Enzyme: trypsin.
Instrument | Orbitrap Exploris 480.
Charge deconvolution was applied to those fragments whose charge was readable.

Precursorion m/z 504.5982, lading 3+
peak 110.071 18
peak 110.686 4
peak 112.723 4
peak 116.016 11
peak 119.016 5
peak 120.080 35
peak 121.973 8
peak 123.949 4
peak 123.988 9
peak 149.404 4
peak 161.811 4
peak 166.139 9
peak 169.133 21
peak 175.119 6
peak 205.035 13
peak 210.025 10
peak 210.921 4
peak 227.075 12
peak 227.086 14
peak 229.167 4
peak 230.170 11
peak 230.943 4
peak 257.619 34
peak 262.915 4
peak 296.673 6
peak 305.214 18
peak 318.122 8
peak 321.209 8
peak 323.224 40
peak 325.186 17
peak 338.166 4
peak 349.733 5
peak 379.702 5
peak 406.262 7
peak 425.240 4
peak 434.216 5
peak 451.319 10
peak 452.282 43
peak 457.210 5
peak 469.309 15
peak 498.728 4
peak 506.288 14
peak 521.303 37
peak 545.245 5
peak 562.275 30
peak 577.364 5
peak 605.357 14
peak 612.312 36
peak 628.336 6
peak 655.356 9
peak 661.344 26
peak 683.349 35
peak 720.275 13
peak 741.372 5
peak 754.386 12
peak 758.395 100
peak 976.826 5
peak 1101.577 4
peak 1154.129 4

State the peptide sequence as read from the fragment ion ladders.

Precursor: m/z 504.5982; charge: 3+; neutral mass: 1510.773 Da.

From a start of water plus a proton (19.018), the y ions read from the C-terminal end:
y1 175.119: +156.101 = R
y3 434.216: +259.097 = tentatively C(+57.02) + V, or M + Q, order unknown
y4 562.275: +128.059 = Q
y5 661.344: +99.069 = V
y6 758.395: +97.051 = P
Spacing between the final y ion and MH+: 753.39 = a stretch that the mass alone does not identify

b series from the N-terminal end, starting value H+ (1.007):
b1 452.282: +451.275 = F with the terminal +304.21
b2 612.312: +160.030 = C(+57.02)
b3 683.349: +71.037 = A
b4 754.386: +71.037 = A

Combined: (tmtpro)-FC(cam)AAPVQ[gap 259.097]R. These steps give only the mass of each gap.

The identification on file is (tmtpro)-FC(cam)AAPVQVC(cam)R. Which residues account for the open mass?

259.097: VC(cam), 259.099 by calculation
The peptide's calculated mass is 1510.771 Da.

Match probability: 99%
What each peak is: 175.119 -> y1, 434.216 -> y3, 562.275 -> y4, 661.344 -> y5, 758.395 -> y6, 379.702 -> y6(2+), 452.282 -> b1, 612.312 -> b2, 683.349 -> b3, 754.386 -> b4, 318.122 -> y2-NH3, 545.245 -> y4-NH3, 741.372 -> y6-NH3, 655.356 -> a3, 325.186 -> int PVQ, 120.080 -> immonium F, 305.214 -> intact tag